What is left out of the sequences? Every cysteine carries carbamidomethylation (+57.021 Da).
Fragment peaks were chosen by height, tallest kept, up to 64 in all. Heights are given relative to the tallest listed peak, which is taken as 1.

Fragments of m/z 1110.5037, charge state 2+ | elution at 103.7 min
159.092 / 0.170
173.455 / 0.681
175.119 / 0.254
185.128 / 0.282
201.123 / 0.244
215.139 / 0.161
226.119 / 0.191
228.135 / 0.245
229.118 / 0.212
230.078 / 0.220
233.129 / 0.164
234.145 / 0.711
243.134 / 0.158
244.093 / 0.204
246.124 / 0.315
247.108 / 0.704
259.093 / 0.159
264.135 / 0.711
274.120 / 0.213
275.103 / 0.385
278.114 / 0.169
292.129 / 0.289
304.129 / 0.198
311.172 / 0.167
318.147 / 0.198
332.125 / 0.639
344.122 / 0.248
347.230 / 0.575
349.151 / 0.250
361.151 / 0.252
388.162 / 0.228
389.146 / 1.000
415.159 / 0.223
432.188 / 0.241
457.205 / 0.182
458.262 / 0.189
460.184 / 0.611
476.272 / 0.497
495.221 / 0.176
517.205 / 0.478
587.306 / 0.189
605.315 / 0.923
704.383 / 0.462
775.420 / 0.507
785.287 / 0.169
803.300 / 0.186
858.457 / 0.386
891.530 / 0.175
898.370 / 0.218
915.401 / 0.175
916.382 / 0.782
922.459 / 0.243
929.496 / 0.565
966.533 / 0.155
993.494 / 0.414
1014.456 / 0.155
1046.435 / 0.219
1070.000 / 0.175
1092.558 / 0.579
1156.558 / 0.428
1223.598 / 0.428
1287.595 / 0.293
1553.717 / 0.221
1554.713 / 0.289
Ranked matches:
1. QYGGAGGDNLMYAM[Oxidation]AVEELSK - 0.99
Mods: oxidation on M14
Formula: C94H146N24O34S2
Calculated mass: 2218.9875 Da
Precursor mass error: +2.4 ppm
Explained intensity: 72%
Backbone bonds with an ion: 12 of 20
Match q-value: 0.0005
From protein: Acyl-CoA dehydrogenase, C-terminal domain protein (bcd2, D5RDU9)
Location: 58-78
Protein's organism: Fusobacterium nucleatum
Order not shown by the fragments: Q1-Y2, G4-L10, S20-K21
Fragment matches: int(LS) = 201.123; int(EL-CO) = 215.139; int(NL) = 228.135; int(VE) = 229.118; int(DN) = 230.078; y2 = 234.145; int(EL) = 243.134; int(EE) = 259.093; a2 = 264.135; b2-H2O = 274.120; b2-NH3 = 275.103; int(YGG) = 278.114; b2 = 292.129; int(M[Oxidation]AV) = 318.147; b3-NH3 = 332.125; int(GGDN) = 344.122; y3 = 347.230; b3 = 349.151; b4-H2O = 388.162; b4-NH3 = 389.146; y4-H2O = 458.262; b5-NH3 = 460.184; y4 = 476.272; b6-NH3 = 517.205; y5-H2O = 587.306; y5 = 605.315; y6 = 704.383; y7 = 775.420; b9-NH3 = 803.300; y8-CH4SO = 858.457; b10-H2O = 915.401; b10-NH3 = 916.382; y8 = 922.459; y9-CH4SO = 929.496; y9 = 993.494; b11-H2O = 1046.435; y10-CH4SO = 1092.558; y10 = 1156.558; y11-CH4SO = 1223.598; y11 = 1287.595

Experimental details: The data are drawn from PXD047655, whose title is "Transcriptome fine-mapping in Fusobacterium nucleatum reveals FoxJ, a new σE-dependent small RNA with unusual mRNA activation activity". Sample origin: Fusobacterium nucleatum subsp. nucleatum ATCC 23726. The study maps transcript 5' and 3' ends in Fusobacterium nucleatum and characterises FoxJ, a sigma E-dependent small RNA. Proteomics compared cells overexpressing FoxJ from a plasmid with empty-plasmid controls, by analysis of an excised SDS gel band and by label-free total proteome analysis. Experimental condition: strain: ATCC 23726; material: cells; genome: NZ_CP028109.1. The protease here was trypsin. Instrument and fragmentation method: Orbitrap Fusion, HCD.